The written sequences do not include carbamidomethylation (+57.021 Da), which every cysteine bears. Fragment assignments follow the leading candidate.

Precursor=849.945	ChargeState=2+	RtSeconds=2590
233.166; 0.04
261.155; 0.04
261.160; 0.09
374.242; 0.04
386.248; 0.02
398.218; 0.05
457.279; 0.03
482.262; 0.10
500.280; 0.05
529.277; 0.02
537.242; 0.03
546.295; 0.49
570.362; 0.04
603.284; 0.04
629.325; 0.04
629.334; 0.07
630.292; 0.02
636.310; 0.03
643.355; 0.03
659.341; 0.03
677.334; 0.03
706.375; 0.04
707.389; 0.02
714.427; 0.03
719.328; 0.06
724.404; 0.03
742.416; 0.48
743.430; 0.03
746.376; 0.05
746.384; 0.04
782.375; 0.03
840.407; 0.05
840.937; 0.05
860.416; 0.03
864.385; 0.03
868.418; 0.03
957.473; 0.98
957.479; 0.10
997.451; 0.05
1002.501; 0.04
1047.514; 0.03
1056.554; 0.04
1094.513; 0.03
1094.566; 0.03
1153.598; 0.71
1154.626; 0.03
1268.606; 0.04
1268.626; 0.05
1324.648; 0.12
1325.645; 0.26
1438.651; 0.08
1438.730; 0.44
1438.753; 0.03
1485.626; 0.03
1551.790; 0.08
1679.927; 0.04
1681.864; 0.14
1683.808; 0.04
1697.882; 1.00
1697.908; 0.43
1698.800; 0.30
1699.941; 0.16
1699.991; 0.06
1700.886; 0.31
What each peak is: {"a2": 233.166, "b2": 261.160, "b3": 374.242, "b5": 546.295, "b6": 643.355, "y5": 659.341, "b7-H2O": 724.404, "b7": 742.416, "y6": 746.376, "prec-H2O++": 840.937, "y7": 860.416, "y8": 957.473, "y9": 1056.554, "y10": 1153.598, "y11": 1268.626, "y12": 1325.645, "y13": 1438.730, "y14": 1551.790}
Leading candidate: FLLGDPVPNSNQEIR
Probability: 99%
Theoretical neutral mass: 1697.8737 Da; Explained intensity: 49%; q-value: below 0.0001; From protein: CHAP domain-containing protein (D1632_15870, A0A3M7L8V7)

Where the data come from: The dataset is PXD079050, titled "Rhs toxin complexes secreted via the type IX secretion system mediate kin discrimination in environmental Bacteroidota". The biological source of the sample is Chryseobacterium nematophagum. Sample conditions: material: culture supernatant (secreted proteins); genotype: wild type; time: overnight culture; extract: TCA precipitation. Protease used: trypsin. The measurements were made on timsTOF HT.